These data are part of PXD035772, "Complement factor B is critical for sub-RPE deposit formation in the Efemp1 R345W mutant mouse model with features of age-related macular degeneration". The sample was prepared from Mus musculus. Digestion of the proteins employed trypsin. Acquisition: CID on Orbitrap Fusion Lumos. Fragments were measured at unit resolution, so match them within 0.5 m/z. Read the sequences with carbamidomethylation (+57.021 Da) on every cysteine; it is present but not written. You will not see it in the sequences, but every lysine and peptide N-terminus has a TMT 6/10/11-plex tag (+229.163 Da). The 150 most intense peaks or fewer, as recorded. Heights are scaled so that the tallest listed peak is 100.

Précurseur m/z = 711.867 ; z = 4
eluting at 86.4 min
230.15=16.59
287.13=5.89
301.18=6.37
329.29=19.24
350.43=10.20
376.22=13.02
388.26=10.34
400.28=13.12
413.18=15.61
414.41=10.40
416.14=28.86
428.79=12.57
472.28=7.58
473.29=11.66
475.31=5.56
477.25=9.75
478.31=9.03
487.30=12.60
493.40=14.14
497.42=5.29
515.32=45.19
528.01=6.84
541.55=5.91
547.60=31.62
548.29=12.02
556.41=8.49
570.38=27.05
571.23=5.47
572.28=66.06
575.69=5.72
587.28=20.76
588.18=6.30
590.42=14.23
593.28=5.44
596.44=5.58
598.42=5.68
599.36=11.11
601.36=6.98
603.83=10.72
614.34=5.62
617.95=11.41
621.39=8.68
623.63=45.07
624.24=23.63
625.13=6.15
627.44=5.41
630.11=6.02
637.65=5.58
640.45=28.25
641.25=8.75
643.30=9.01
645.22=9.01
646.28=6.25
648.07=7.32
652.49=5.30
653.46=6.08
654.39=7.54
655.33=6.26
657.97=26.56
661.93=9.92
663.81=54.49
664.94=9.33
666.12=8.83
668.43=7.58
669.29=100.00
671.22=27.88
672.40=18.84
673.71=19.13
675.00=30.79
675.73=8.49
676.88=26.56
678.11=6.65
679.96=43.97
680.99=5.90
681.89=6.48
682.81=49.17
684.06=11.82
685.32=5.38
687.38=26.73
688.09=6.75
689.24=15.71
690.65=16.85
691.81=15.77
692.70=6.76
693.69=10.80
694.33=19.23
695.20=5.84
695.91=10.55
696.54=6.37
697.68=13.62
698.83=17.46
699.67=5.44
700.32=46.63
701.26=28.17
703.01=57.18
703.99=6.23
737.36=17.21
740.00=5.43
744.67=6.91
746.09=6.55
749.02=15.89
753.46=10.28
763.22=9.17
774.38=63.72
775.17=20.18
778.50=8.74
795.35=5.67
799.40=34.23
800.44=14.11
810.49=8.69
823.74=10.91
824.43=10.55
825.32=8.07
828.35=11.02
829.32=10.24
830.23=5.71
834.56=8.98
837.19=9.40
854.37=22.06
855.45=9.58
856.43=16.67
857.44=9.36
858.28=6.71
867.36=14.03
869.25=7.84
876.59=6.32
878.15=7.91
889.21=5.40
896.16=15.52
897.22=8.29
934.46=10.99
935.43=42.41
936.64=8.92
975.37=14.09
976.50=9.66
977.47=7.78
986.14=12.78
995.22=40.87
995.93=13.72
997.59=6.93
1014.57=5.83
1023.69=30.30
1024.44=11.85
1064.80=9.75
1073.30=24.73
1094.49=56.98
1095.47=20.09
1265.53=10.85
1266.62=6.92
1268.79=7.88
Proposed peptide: GENGIVGPTGSVGAAGPSGPNGPP(+15.99)GPVGSR (prob. 10%) or GENGIVGPTGSVGAAGPSGPNGP(+15.99)PGPVGSR (prob. 10%) or GENGIVGPTGSVGAAGPSGP(+15.99)NGPPGPVGSR (prob. 5%) or GENGIVGPTGSVGAAGP(+15.99)SGPNGPPGPVGSR (prob. 5%)
The doubt is over which residue is modified.
Observed mass: 2843.439 Da
Annotation (first sequence):
  287.13 b(1)
  301.18 y(3)-H2O
  416.14 b(2)
  477.25 y(10)^2+ or b(8)^2+
  515.32 y(5)
  572.28 y(6)
  587.28 b(4)
  588.18 b(4) iso1
  675.00 y(15)^2+
  685.32 y(7)
  700.32 b(5)
  749.02 b(15)^2+
  774.38 y(18)^2+
  799.40 b(6)
  800.44 b(6) iso1
  856.43 b(7)
  857.44 b(7) iso1
  867.36 y(20)^2+
  896.16 y(21)^2+
  935.43 b(8)-H2O or y(10)-H2O
  995.22 y(23)^2+
  1023.69 y(24)^2+
  1094.49 b(10)-NH3
  1095.47 b(10)-NH3 iso1